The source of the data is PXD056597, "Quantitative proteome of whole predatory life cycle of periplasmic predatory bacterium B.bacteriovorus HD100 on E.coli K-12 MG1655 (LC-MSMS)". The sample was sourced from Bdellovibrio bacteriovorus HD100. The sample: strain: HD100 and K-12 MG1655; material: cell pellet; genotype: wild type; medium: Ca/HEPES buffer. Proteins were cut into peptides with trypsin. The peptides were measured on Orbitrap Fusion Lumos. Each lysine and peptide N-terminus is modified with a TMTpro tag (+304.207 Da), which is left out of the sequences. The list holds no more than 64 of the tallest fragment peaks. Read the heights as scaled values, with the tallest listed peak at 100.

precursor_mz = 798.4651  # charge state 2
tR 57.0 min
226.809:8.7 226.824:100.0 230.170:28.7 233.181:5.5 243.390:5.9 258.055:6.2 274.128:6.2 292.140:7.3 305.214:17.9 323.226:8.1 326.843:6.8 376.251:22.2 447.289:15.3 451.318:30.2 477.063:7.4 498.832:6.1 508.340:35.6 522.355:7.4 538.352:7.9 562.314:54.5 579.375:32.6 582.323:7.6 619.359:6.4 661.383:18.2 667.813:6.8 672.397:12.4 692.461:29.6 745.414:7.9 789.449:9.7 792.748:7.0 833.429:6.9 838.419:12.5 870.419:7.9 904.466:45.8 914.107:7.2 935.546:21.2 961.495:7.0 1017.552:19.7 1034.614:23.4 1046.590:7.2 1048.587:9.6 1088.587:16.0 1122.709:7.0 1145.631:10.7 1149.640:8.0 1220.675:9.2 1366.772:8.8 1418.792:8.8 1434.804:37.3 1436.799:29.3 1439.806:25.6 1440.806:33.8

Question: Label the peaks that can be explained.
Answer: [(451.318, "y1"), (508.340, "y2"), (579.375, "y3"), (692.461, "y4"), (935.546, "y7"), (1034.614, "y8"), (1149.640, "y9"), (1220.675, "y10"), (376.251, "b1"), (447.289, "b2"), (562.314, "b3"), (661.383, "b4"), (904.466, "b7"), (1017.552, "b8"), (1088.587, "b9"), (305.214, "whole tag")]

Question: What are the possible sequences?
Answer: AADVGADIAGK [0.99]